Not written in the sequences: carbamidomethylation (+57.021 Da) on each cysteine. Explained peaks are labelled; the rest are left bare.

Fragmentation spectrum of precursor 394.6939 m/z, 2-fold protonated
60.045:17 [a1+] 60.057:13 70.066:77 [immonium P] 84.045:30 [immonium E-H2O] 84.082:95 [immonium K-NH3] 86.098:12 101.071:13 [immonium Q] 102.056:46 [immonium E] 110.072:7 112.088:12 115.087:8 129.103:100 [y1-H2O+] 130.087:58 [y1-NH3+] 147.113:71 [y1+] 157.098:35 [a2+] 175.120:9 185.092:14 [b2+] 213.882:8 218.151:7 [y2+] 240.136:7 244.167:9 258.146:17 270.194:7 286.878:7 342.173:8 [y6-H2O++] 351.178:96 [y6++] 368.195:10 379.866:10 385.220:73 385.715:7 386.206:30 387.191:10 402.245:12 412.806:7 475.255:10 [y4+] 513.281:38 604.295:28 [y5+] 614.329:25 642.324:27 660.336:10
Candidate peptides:
  SPEEQAK, highly likely
Modifications: none | Precursor error: +2.6 ppm | Share of listed intensity explained: 65% | Bonds covered: 5 of 6 | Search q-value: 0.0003 | Protein match: Tetratricopeptide repeat protein 4 (TTC4, O95801) | Location: 74-80 | Organism: Homo sapiens | Residues the ladder does not order: E4-Q5

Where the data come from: In terms of species, the sample is from Homo sapiens. Urea denaturation and sonication, DTT reduction, iodoacetamide alkylation, LysC/trypsin overnight digestion, C18 StageTip cleanup; label-free LC-MS/MS on Orbitrap instruments. Cleaved with trypsin. Acquired with HCD fragmentation.